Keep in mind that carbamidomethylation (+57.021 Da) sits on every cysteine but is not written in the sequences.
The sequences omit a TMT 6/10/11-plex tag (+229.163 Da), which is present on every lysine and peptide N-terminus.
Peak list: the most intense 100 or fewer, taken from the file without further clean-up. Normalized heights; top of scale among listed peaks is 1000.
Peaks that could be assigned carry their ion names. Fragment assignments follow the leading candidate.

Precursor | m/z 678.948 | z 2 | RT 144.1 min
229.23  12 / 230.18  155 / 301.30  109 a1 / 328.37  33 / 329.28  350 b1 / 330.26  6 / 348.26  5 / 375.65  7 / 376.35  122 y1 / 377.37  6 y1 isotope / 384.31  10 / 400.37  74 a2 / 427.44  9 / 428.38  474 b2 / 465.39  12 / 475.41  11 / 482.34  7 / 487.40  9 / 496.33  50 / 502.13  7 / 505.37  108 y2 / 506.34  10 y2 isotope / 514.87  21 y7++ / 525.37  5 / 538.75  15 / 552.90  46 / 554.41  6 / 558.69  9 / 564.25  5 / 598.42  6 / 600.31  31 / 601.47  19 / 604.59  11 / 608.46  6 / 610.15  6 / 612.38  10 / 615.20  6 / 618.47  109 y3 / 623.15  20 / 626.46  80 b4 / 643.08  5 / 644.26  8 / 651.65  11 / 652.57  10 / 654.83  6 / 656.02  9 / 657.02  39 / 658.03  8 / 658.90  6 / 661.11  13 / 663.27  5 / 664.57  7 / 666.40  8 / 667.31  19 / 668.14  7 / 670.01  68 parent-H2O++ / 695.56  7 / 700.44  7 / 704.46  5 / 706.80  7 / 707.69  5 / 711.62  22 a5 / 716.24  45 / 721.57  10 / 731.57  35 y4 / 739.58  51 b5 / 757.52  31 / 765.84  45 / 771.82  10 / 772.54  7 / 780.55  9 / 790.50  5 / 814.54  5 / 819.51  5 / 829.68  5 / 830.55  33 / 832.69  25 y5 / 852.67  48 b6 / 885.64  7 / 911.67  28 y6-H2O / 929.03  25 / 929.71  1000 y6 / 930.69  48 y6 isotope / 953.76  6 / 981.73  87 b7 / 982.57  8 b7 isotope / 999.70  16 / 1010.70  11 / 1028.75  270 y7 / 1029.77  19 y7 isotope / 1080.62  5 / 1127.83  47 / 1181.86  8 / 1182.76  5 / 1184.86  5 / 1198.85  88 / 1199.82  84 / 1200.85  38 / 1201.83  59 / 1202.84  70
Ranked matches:
* VVPTILEK: 99%
Formula: C58[13C]8H115N11[15N]2O16 | Intensity explained: 69% | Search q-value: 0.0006 | Taxon: Homo sapiens | Order not fixed by the main ion series: none

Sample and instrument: Organism(s): Homo sapiens. Sample conditions: run type: fraction series; strain: Jurkat; material: cells; health: T-cell acute lymphoblastic leukemia cell line; time: 4 hours; tmt channels: vehicle (DMSO) x3, ALV1 1 µM, ALV2 1 µM; fraction: 20. Enzyme: trypsin. Instrument = Orbitrap Fusion Lumos; fragmentation = CID. Expect fragment mass errors of up to 0.5 m/z.